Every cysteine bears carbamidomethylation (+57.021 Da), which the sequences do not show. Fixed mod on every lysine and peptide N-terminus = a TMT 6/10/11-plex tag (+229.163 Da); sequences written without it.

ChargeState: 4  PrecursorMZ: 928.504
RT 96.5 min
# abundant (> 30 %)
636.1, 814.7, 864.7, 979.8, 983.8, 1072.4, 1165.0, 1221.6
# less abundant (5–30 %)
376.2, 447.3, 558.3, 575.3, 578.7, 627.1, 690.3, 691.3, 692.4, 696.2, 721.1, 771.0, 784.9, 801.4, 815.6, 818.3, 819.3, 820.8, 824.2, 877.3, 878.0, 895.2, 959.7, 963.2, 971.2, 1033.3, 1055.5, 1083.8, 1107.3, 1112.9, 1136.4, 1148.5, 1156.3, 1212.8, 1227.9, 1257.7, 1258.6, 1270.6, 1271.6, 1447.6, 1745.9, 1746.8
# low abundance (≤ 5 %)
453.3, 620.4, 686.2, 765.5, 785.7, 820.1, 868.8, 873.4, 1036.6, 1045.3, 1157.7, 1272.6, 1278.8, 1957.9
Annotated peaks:
376.2 → y1 +K
447.3 → y2 +A
575.3 → y3 +Q
690.3 → y4 +D
818.3 → y5 +Q
1270.6 → y9
636.1 → y9++
692.4 → y10++ +L
721.1 → y11++ +G
784.9 → y12++ +Q
877.3 → y14++ +NA
983.8 → y16++ +LV
1033.3 → y17++ +V
1083.8 → y18++ +T
686.2 → b4
1055.5 → b7 +QLQ
1257.7 → b9 +TT
1745.9 → b13
873.4 → b13++
1957.9 → b15 +LV
979.8 → b15++
1036.6 → b16++ +N
1072.4 → b17++ +A
1136.4 → b18++ +Q
1165.0 → b19++ +G
1221.6 → b20++ +L
801.4 → y5-NH3
691.3 → y4 isotope
819.3 → y5 isotope
1258.6 → b9 isotope
1271.6 → y9 isotope
1746.8 → b13 isotope
ID: NLTQQLQTTCQTVLVNAQGLPQNIQDQAK [high]
Formula: C152[13C]8H270N44[15N]2O52S; Cleavages seen: 17 of 28; Organism: Mus musculus; Order not fixed by the main ion series: N1-Q4, Q5-Q7, C10-Q11, L14-V15, P21-I24

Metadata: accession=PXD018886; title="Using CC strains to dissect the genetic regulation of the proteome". The sample material stems from Mus musculus. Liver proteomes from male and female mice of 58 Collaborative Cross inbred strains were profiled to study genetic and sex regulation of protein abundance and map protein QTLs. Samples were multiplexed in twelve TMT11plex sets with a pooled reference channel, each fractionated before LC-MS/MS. Experimental condition: material: liver; strain: Collaborative Cross inbred strains (mixed); mixed: 10 Collaborative Cross mice of both sexes plus pooled reference channel. The protein sample was treated with trypsin for digestion. Instrument = Orbitrap Fusion Lumos; fragmentation = CID. Fragment tolerance: 0.5 m/z.